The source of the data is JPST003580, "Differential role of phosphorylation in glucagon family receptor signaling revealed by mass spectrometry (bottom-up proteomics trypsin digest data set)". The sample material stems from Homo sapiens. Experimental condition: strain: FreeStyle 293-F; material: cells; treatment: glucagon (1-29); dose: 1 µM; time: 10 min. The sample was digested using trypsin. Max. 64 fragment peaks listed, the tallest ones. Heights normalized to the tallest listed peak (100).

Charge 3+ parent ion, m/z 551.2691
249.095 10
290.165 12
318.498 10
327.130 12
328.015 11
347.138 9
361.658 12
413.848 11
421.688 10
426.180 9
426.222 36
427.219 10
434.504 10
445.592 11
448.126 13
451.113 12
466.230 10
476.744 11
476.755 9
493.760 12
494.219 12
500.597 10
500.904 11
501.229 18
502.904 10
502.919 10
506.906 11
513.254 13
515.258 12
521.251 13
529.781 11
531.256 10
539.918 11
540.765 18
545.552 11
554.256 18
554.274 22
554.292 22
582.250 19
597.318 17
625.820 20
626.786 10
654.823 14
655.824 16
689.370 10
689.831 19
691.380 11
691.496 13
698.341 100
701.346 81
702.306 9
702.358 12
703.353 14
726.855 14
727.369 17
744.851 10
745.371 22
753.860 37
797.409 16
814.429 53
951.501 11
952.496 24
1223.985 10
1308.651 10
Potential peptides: no peptide assigned